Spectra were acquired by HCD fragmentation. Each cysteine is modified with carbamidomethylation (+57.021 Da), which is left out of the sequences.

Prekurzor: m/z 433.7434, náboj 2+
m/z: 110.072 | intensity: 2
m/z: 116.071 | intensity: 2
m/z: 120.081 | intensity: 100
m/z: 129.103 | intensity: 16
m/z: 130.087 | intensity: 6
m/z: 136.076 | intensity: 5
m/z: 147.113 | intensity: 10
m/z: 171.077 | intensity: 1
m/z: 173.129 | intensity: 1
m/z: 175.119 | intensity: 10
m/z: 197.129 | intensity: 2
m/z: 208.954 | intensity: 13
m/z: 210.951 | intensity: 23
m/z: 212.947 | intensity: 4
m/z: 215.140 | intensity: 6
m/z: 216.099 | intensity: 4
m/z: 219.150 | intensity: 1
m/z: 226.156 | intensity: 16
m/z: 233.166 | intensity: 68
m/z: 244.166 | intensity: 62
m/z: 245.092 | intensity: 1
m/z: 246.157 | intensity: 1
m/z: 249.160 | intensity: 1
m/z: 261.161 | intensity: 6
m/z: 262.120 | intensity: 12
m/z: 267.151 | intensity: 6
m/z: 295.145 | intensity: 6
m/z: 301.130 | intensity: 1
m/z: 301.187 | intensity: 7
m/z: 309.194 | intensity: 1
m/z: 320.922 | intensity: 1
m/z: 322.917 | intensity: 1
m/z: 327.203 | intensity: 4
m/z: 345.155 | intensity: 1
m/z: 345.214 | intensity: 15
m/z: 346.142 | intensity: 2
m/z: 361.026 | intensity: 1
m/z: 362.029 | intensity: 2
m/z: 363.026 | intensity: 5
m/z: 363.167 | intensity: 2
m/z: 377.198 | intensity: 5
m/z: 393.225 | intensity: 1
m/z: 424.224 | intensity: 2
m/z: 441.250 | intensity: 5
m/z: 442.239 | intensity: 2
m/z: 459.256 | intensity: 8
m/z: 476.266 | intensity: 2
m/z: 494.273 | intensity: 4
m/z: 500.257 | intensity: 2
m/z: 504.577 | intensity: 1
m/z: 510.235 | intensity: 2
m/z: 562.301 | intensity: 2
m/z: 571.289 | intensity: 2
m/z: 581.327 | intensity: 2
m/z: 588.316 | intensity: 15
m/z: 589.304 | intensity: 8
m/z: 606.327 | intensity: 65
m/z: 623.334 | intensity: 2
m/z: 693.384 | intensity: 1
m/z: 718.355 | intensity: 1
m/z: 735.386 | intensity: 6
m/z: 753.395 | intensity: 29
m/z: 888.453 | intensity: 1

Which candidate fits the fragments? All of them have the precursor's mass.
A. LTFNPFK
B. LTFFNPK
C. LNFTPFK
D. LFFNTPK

D

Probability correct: 99%
What each peak is:
120.08 imm. F
233.17 a2
606.33 y5
244.17 y2
753.40 y6
226.16 y2-H2O
129.10 y1-H2O
345.21 y3
588.32 y5-H2O
262.12 internal FN
147.11 y1
459.26 y4
589.30 y5-NH3
267.15 internal FF-CO
735.39 y6-H2O
130.09 y1-NH3
295.15 internal FF
261.16 b2
441.25 y4-H2O
377.20 y6(2+)
327.20 y3-H2O
216.10 internal NT
510.24 internal FFNT
363.17 internal FNT
345.16 internal FNT-H2O